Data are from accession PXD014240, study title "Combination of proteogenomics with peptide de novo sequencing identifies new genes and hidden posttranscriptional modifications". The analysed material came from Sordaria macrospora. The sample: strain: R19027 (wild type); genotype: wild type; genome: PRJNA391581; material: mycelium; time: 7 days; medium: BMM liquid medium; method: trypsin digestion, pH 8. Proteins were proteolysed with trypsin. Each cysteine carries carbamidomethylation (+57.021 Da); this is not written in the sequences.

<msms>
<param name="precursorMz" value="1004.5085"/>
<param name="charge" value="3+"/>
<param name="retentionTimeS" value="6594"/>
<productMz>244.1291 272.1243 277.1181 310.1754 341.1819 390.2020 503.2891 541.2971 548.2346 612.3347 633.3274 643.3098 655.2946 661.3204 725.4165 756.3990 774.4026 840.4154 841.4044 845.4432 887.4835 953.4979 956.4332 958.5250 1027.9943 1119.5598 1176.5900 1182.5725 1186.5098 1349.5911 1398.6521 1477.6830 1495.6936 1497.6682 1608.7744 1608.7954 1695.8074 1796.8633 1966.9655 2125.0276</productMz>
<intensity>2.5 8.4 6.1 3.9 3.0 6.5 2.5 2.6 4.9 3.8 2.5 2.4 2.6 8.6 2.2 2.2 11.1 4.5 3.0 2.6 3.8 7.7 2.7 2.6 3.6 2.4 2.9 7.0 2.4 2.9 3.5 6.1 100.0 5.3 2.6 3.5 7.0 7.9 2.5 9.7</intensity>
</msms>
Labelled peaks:
y2 +YK	310.1754
y5 +DTE	655.2946
y7 +GK	840.4154
y8 +I	953.4979
y11 +GGD	1182.5725
y13 +SE	1398.6521
y14 +P	1495.6936
y15 +I	1608.7744
y16 +S	1695.8074
y17 +T	1796.8633
y19 +AV	1966.9655
y21 +AS	2125.0276
y22(2+) +I	1119.5598
b3 +DGV	272.1243
b5 +FE	548.2346
b6 +L	661.3204
b7 +L	774.4026
b8 +I	887.4835
b9 +A	958.5250
y14-H2O	1477.6830
b6-H2O	643.3098
b7-H2O	756.3990
a3	244.1291
a6	633.3274
int FE	277.1181
int FEL	390.2020
int FELL	503.2891
Assignment: DGVFELLIASAVTSIPSEGGDIGKDTEYK
Confidence: confident, 99%
Other possibilities: n/a
PTMs: none
Elemental formula: C133H211N31O48
Matched intensity: 85%
From protein: Dipeptidyl peptidase 3 (SMACR_04358, A0A8S9A2N1)
Position in protein: 268-296
Precursor neutral mass: 3010.504 Da
Order taken from the database: D1-V3, F4-E5, A11-V12, S17-E18, G19-D21, G23-K24, D25-E27, Y28-K29